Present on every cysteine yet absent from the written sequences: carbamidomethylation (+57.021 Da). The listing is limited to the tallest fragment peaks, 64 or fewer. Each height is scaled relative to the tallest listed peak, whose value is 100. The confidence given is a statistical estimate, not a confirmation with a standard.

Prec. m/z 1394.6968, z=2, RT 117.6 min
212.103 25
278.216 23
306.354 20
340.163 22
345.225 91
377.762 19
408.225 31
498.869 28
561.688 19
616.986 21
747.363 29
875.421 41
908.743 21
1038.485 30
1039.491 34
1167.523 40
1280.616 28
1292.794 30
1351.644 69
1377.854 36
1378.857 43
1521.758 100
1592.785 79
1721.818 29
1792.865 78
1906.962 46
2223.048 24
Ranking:
- IIGPNAGEMIAEAGLALEYGASAEDVAR [0.90]
Mods: none; Theoretical neutral mass: 2787.3749 Da; Matched intensity: 68%; Backbone bonds with an ion: 12 of 27; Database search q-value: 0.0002; Precursor neutral mass: 2787.379 Da; Cleavage: one end was not made by the enzyme
Peak annotations:
y3: 345.225
y7: 747.363
y9: 875.421
y10: 1038.485
y11: 1167.523
y12: 1280.616
y13: 1351.644
y15: 1521.758
y16: 1592.785
y17: 1721.818
y18: 1792.865
y22: 2223.048
internal PN: 212.103
internal GPNA: 340.163
y10+i: 1039.491

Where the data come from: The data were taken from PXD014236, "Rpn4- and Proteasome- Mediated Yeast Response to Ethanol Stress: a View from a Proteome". The sample comes from Saccharomyces cerevisiae. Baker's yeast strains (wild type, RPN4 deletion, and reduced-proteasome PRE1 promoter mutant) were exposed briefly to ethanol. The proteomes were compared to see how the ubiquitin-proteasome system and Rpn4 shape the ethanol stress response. Recorded for this sample: medium: YPD. The protease used was trypsin. Note that the instrument was Q Exactive HF.